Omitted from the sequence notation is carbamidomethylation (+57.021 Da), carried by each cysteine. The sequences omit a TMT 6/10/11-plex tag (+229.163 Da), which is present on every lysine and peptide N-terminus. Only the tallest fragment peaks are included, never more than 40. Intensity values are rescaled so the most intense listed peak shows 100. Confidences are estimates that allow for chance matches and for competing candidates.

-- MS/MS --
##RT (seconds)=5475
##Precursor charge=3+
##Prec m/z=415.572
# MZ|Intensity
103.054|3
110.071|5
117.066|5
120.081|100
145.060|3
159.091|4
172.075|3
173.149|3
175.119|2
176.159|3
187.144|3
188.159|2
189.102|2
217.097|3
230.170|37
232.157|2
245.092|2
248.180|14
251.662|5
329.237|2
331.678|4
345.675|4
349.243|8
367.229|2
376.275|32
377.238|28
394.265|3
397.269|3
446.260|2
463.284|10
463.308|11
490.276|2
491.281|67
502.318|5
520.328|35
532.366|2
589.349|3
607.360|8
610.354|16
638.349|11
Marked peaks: y1 at 376.275 | y2 at 463.308 | y2 2+ at 232.157 | y3 at 520.328 | y4 at 607.360 | b1 at 377.238 | b2 at 491.281 | b3 at 638.349 | y3-H2O at 502.318 | y3-H2O 2+ at 251.662 | y4-H2O at 589.349 | a1 at 349.243 | a2 at 463.284 | a3 at 610.354 | internal-SG-CO at 117.066 | internal-SG at 145.060 | imm. F at 120.081 | intact tag at 230.170
Top hit: FNFSGSK
Match confidence: 99%
PTMs: only the fixed ones
Formula: C52[13C]8H91N11[15N]2O15
Calculated monoisotopic mass: 1243.6967 Da
Intensity explained: 84%
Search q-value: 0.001
Species: Mus musculus
Precursor neutral mass: 1243.694 Da

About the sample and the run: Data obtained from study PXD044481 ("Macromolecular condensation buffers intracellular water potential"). This one is from Mus musculus. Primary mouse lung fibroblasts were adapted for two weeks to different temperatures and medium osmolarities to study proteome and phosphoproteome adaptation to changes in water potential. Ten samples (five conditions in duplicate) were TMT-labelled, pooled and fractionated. The sample: material: primary lung fibroblasts; tmt channels: control, hypoosmotic, hyperosmotic, low temperature, high temperature (duplicates) mixed in one run. enzyme=trypsin. Peptides were fragmented with HCD and the spectra were recorded on Q Exactive.